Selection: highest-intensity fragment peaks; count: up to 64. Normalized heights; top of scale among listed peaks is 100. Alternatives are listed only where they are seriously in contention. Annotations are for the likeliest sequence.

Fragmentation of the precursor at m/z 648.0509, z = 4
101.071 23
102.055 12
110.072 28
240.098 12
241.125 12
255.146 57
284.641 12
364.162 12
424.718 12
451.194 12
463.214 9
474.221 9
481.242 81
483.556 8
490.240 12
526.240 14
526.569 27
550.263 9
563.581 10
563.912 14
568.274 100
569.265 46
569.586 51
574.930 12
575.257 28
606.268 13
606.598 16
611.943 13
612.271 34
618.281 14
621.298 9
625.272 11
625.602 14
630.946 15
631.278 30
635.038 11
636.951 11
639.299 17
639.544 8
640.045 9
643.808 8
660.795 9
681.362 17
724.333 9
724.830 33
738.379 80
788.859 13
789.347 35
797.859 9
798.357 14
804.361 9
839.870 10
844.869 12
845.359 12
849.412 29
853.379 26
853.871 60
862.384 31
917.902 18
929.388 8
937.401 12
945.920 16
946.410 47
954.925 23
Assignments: [(255.146, "y2+"), (481.242, "y4+"), (241.125, "y4++"), (568.274, "y5+"), (284.641, "y5++"), (681.362, "y6+"), (738.379, "y7+"), (797.859, "b14++"), (862.384, "b15++"), (575.257, "b15+++"), (954.925, "b17++"), (636.951, "b17+++"), (550.263, "y5-H2O+"), (849.412, "y8-NH3+"), (424.718, "y8-H2O++"), (618.281, "y11-NH3++"), (240.098, "b2-NH3+"), (490.240, "b4-NH3+"), (804.361, "b7-NH3+"), (660.795, "b12-NH3++"), (724.333, "b13-H2O++"), (724.830, "b13-NH3++"), (788.859, "b14-H2O++"), (789.347, "b14-NH3++"), (853.379, "b15-H2O++"), (853.871, "b15-NH3++"), (917.902, "b16-NH3++"), (945.920, "b17-H2O++"), (946.410, "b17-NH3++"), (101.071, "a1+"), (364.162, "int. PEH"), (451.194, "int. SPEH"), (102.055, "Imm-E"), (110.072, "Imm-H"), (798.357, "b14++ 13C")]
Sequence: QQLHGQEQGHHGQEEQGLSPEHV - 0.90
Molecular formula: C107H161N37O39
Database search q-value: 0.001
Protein match: Protamine-2 (PRM2, P04554)
Position in protein: 19-41
Termini: one end was not made by the enzyme
Order not fixed by the main ion series: Q1-E14, P20-E21, H22-V23

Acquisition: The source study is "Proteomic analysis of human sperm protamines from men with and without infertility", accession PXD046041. Sample species: Homo sapiens. Conditions of this sample: material: sperm; extract: acid-extracted protamines, gel bands of protamine 1 and 2. Protease: trypsin. For these measurements the instrument was Orbitrap Fusion Lumos.